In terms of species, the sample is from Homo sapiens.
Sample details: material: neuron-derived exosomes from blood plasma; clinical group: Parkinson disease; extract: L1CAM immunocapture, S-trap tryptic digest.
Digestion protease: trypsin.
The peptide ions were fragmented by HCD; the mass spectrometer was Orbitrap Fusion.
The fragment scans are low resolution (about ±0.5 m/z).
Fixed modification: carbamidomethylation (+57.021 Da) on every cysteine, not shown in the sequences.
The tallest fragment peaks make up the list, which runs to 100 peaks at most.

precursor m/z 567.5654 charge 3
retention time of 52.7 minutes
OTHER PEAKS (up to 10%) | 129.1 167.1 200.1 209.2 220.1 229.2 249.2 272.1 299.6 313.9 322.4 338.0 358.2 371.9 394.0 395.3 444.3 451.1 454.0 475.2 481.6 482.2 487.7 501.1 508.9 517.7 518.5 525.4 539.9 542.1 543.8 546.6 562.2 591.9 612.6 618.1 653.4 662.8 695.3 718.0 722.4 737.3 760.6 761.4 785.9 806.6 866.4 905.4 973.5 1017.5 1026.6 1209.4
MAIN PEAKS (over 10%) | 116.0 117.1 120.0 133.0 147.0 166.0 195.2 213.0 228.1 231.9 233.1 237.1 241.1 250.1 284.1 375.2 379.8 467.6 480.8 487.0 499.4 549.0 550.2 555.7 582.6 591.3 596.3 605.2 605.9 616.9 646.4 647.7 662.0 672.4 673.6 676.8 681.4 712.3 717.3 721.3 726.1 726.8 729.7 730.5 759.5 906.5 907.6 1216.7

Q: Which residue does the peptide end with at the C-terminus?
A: A = alanine.

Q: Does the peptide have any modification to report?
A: No modification to report.

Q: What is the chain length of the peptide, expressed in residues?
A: Residue count: 14.

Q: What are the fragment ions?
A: 209.2 -> a2+, 237.1 -> b2+, 250.1 -> y2+, 338.0 -> b3+, 394.0 -> b6++, 482.2 -> b8-H2O++, 549.0 -> b9++, 596.3 -> b10-H2O++, 605.2 -> y5+, 662.0 -> b11++, 717.3 -> b12-H2O++, 806.6 -> b13++, 1209.4 -> b10+

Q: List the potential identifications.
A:
* VHTECCHGDLLECA	confident